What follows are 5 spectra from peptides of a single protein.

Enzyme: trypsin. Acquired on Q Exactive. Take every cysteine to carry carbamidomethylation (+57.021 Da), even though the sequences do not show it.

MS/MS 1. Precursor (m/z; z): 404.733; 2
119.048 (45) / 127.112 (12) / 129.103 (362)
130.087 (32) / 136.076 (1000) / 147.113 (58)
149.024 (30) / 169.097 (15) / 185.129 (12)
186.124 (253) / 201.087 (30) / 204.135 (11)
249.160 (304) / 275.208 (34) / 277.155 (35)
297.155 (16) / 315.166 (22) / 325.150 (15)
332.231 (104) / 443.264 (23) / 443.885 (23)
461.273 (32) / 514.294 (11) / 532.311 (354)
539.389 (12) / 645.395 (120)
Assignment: YLAEGKK, probability 99%
Assignments: [(136.076, "immonium Y"), (129.103, "y1-H2O"), (532.311, "y5"), (249.160, "a2"), (186.124, "int GK"), (645.395, "y6"), (332.231, "y3"), (147.113, "y1"), (277.155, "b2"), (275.208, "y2"), (461.273, "y4"), (130.087, "y1-NH3"), (201.087, "int AE"), (443.264, "y4-H2O"), (315.166, "int EGK"), (297.155, "int EGK-H2O"), (185.129, "int LA"), (514.294, "y5-H2O")]

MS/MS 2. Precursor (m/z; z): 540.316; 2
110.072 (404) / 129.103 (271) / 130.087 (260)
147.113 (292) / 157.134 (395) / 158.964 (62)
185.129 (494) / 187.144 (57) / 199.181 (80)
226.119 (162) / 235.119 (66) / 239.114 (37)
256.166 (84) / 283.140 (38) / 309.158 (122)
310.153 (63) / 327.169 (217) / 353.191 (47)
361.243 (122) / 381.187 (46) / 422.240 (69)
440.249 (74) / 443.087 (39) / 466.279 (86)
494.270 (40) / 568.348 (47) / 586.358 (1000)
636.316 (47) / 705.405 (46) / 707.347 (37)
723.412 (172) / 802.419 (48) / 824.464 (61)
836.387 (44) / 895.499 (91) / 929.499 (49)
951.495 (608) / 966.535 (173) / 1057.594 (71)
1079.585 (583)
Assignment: LAATHPQTIK, probability 99%
Assignments: [(586.358, "y5"), (185.129, "b2"), (110.072, "immonium H"), (157.134, "a2"), (147.113, "y1"), (129.103, "y1-H2O"), (130.087, "y1-NH3"), (327.169, "int PQT"), (966.535, "y9"), (723.412, "y6"), (226.119, "int PQ"), (309.158, "int PQT-H2O"), (361.243, "y3"), (895.499, "y8"), (466.279, "a5"), (256.166, "b3"), (440.249, "int PQTI"), (235.119, "int HP"), (310.153, "int ATH"), (824.464, "y7"), (802.419, "b8-H2O"), (568.348, "y5-H2O"), (381.187, "int AATH"), (705.405, "y6-H2O"), (494.270, "b5"), (239.114, "int TH")]

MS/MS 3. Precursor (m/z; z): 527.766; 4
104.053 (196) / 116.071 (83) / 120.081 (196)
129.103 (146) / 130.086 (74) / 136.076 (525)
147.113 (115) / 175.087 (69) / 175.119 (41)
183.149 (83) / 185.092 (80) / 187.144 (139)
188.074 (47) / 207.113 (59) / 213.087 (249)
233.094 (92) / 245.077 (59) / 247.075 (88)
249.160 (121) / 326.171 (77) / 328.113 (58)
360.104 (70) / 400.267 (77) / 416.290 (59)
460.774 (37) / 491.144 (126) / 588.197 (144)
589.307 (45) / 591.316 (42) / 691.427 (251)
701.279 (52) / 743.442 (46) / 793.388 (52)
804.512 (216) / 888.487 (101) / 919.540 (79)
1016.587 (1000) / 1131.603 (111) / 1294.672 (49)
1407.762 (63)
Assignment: MDEDPILYDPDIYKRPK, probability 99%
Assignments: [(1016.587, "y8"), (136.076, "immonium Y"), (691.427, "y5"), (213.087, "int DP"), (804.512, "y6"), (104.053, "immonium M"), (129.103, "y1-H2O"), (588.197, "b5"), (491.144, "b4"), (147.113, "y1"), (1131.603, "y9"), (247.075, "b2"), (185.092, "int DP-CO"), (919.540, "y7"), (326.171, "int DPI"), (400.267, "y3"), (130.086, "y1-NH3"), (360.104, "int DED"), (1407.762, "y11"), (245.077, "int DE"), (328.113, "int DPD"), (701.279, "b6"), (1294.672, "y10")]

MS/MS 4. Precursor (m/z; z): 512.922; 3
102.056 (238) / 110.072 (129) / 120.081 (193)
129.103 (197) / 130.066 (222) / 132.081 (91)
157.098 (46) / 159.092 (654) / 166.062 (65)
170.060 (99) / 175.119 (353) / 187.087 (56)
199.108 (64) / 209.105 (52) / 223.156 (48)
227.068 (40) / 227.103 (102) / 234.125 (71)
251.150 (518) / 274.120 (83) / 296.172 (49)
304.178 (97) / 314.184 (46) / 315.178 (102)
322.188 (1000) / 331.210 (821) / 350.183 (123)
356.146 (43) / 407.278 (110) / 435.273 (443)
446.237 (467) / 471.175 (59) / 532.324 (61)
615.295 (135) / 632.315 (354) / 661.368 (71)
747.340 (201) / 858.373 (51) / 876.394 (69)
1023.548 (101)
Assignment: LHALPEEDWDGVR, probability 99%
Assignments: [(322.188, "b3"), (331.210, "y3"), (159.092, "immonium W"), (251.150, "b2"), (446.237, "y4"), (435.273, "b4"), (632.315, "y5"), (175.119, "y1"), (102.056, "immonium E"), (747.340, "y6"), (129.103, "int GV-CO"), (615.295, "y5-NH3"), (110.072, "immonium H"), (407.278, "a4"), (227.103, "int PE"), (304.178, "b3-H2O"), (661.368, "b6"), (876.394, "y7"), (199.108, "int PE-CO"), (532.324, "b5"), (471.175, "int PEED"), (209.105, "int HA"), (858.373, "y7-H2O"), (223.156, "a2"), (314.184, "y3-NH3"), (157.098, "int GV"), (356.146, "int PEE")]

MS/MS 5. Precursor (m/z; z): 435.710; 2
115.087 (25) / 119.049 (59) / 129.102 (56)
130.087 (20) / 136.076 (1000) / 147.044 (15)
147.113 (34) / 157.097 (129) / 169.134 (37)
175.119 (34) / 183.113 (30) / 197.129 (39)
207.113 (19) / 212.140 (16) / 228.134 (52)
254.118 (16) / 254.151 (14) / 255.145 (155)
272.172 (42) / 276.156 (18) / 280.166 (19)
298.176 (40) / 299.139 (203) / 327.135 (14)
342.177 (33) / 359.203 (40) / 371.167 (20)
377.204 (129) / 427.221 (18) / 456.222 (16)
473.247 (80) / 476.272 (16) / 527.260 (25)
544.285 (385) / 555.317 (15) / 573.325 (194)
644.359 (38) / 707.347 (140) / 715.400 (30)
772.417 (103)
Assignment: YYANSPR, probability 99%
Assignments: [(136.076, "immonium Y"), (544.285, "y5"), (299.139, "a2"), (255.145, "y2-NH3"), (707.347, "y6"), (473.247, "y4"), (272.172, "y2"), (359.203, "y3"), (175.119, "y1"), (342.177, "y3-NH3"), (527.260, "y5-NH3"), (456.222, "y4-NH3"), (327.135, "b2")]
Probable second peptide in the scan: VGAAPVTEK, charge 2, m/z 436.25; its peaks: y1 147.113, b2 157.097, b3 228.134, y2 276.156, y3 377.204, y4 476.272, y5 573.325, y6 644.359, y7 715.400, y8 772.417

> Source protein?
(R)-2-hydroxyglutaryl-CoA dehydratase subunit beta (hgdB, A0A0B7GRP3, Treponema phagedenis).

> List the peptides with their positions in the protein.
YYANSPR (13-19), YLAEGKK (25-31), LAATHPQTIK (183-192), LHALPEEDWDGVR (222-234), MDEDPILYDPDIYKRPK (292-308).

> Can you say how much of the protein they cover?
14%, that is 54 of 382 residues.